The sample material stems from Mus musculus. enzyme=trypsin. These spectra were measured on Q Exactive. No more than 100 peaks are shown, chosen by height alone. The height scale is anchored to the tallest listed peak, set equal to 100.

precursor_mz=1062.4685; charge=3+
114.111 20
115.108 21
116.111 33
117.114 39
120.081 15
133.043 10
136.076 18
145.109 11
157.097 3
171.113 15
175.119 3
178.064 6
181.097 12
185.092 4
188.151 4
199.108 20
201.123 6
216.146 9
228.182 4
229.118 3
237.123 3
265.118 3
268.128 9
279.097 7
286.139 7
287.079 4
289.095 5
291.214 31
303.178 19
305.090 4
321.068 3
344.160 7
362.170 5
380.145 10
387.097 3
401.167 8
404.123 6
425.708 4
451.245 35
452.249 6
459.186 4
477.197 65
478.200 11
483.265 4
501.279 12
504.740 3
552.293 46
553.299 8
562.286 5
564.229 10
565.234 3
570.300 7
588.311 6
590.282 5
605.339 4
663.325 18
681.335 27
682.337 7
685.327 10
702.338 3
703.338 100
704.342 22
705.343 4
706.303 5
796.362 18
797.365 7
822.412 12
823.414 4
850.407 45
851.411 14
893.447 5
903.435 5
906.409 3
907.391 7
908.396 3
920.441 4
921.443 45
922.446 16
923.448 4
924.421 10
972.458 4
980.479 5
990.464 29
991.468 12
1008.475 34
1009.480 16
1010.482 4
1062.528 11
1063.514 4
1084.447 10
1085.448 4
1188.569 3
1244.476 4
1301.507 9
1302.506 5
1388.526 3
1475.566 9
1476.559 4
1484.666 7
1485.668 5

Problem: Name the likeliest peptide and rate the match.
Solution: [iTRAQ4plex]-ASPTSDFASPTYDLISSGC[Carbamidomethyl]C[Carbamidomethyl]QDETC[Carbamidomethyl]K[iTRAQ4plex]
Estimated probability: 99%

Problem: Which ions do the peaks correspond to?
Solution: 114.11 is tag reporter; 115.11 is tag reporter; 116.11 is tag reporter; 117.11 is tag reporter; 120.08 is immonium F; 133.04 is immonium C(cam); 136.08 is immonium Y; 145.11 is tag ion; 157.10 is int SP-28; 171.11 is int PT-28; 181.10 is int PT-18; 185.09 is int SP; 188.15 is a1; 199.11 is int PT; 201.12 is int IS; 216.15 is b1; 229.12 is int DL; 237.12 is int TY-28; 265.12 is int TY; 268.13 is int SPT-18; 279.10 is int YD; 286.14 is int SPT; 287.08 is int SGC[Carbamidomethyl]-18; 289.10 is int C[Carbamidomethyl]Q; 291.21 is y1; 303.18 is b2; 305.09 is int SGC[Carbamidomethyl]; 321.07 is int C[Carbamidomethyl]C[Carbamidomethyl]; 344.16 is int PTY-18; 362.17 is int PTY; 380.15 is int TYD; 401.17 is int PTSD; 404.12 is int C[Carbamidomethyl]QD; 451.25 is y2; 452.25 is y2 isotope; 477.20 is int PTYD; 478.20 is int PTYD isotope; 483.27 is b4-18; 501.28 is b4; 552.29 is y3; 553.30 is y3 isotope; 570.30 is b5-18; 588.31 is b5; 590.28 is int PTYDL; 663.33 is y4-18; 681.34 is y4; 682.34 is y4 isotope; 685.33 is b6-18; 703.34 is b6; 704.34 is b6 isotope; 705.34 is b6 2nd isotope; 796.36 is y5; 797.37 is y5 isotope; 822.41 is a7; 823.41 is a7 isotope; 850.41 is b7; 851.41 is b7 isotope; 893.45 is a8; 903.44 is b8-18; 906.41 is y6-18; 907.39 is y6-17; 908.40 is y6-17 isotope; 921.44 is b8; 922.45 is b8 isotope; 923.45 is b8 2nd isotope; 924.42 is y6; 980.48 is a9; 990.46 is b9-18; 991.47 is b9-18 isotope; 1008.48 is b9; 1009.48 is b9 isotope; 1010.48 is b9 2nd isotope; 1084.45 is y7; 1085.45 is y7 isotope; 1188.57 is b11-18; 1244.48 is y8; 1301.51 is y9; 1302.51 is y9 isotope; 1388.53 is y10; 1475.57 is y11; 1476.56 is y11 isotope; 1484.67 is b13; 1485.67 is b13 isotope